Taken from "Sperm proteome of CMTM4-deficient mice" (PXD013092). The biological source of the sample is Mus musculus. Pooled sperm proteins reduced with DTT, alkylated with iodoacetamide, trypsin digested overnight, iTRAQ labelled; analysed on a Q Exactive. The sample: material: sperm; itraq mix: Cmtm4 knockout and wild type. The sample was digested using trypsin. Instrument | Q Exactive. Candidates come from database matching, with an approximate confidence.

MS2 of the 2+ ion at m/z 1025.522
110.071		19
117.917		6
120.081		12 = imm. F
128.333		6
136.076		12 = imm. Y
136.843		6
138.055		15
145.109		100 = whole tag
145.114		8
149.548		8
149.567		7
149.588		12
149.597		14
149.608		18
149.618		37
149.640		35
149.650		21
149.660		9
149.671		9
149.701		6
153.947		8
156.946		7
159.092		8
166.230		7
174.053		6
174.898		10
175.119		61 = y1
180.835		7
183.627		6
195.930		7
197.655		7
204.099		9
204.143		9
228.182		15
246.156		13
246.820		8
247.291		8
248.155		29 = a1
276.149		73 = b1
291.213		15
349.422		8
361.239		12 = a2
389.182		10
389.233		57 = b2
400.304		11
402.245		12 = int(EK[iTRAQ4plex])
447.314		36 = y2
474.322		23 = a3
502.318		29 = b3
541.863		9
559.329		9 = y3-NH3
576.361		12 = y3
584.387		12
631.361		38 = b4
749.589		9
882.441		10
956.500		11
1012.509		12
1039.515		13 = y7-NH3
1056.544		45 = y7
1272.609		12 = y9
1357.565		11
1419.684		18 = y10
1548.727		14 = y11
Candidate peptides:
1. [iTRAQ4plex]-MLLEFTDTSYEEK[iTRAQ4plex]R - almost certain, 99%
Mods: an iTRAQ 4-plex tag on the N-terminus and an iTRAQ 4-plex tag on K13
Molecular formula: C85[13C]6H144N20[15N]2O29S
Theoretical neutral mass: 2049.0332 Da
Share of listed intensity explained: 56%
Bonds covered: 9 of 13
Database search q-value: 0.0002
Taxon: Mus musculus
Measured neutral mass: 2049.029 Da